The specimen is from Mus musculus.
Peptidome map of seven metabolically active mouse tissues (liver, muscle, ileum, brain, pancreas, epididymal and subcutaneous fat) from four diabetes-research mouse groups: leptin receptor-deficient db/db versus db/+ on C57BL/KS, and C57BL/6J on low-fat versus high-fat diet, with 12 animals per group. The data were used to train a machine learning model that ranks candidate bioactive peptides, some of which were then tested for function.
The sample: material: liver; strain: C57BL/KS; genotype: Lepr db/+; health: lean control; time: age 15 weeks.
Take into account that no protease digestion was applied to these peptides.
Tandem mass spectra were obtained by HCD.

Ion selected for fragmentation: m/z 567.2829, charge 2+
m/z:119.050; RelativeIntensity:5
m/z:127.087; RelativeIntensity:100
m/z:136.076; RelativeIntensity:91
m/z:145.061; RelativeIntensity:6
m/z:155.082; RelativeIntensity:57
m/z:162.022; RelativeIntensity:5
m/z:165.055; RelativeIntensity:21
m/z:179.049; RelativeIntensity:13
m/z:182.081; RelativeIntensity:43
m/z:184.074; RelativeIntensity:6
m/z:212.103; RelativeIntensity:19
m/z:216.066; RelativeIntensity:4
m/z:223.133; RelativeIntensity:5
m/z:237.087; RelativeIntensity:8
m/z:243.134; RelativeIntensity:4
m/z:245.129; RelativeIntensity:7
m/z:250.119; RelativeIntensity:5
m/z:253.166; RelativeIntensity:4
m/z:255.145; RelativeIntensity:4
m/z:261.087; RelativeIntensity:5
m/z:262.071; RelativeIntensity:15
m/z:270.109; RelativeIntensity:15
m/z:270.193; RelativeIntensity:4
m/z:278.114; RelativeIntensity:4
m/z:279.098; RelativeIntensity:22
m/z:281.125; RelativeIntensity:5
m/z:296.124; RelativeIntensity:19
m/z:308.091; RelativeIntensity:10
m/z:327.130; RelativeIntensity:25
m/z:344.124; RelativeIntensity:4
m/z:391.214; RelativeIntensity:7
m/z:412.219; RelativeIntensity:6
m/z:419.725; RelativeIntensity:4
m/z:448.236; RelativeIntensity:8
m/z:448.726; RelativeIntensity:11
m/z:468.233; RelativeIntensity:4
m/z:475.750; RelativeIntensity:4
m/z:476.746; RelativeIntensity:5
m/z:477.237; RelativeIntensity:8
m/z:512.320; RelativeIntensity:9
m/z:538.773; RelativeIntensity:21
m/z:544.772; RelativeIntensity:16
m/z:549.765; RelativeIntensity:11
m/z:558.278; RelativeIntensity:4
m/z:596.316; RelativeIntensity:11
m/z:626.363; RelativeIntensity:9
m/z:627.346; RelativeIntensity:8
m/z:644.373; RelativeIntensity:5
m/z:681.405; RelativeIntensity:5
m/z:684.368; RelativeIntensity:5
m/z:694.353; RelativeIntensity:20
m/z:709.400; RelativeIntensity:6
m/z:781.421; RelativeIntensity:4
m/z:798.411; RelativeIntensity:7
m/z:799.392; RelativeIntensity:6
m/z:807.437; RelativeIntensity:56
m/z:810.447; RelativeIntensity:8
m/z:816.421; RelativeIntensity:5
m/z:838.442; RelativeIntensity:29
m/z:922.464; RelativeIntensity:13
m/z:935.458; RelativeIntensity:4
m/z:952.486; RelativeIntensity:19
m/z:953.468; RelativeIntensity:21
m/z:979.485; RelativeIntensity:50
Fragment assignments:
* 182.081 = y1+
* 296.124 = y2+
* 694.353 = y5+
* 807.437 = y6+
* 922.464 = y7+
* 979.485 = y8+
* 538.773 = y9++
* 155.082 = b2+
* 212.103 = b3+
* 327.130 = b4+
* 596.316 = b6+
* 709.400 = b7+
* 838.442 = b8+
* 419.725 = b8++
* 952.486 = b9+
* 476.746 = b9++
* 278.114 = y2-H2O+
* 279.098 = y2-NH3+
* 935.458 = b9-NH3+
* 468.233 = b9-NH3++
* 127.087 = a2+
* 681.405 = a7+
* 810.447 = a8+
* 558.278 = precursor-H2O++
* 243.134 = internal-LE
* 270.109 = internal-PGD
* 270.193 = internal-IR
* 512.320 = internal-IRLE
* 136.076 = Y immonium
Call: GPGDIRLENY
Estimated confidence: 99%
Mods: none
Elemental formula: C49H76N14O17
Calculated mass: 1132.5513 Da
Mass error: -0.0 ppm
Intensity explained: 71%
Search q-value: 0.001
Protein match: Sorbitol dehydrogenase (Sord, Q64442)
Position in protein: 16-25
Precursor neutral mass: 1132.551 Da
Order taken from the database: none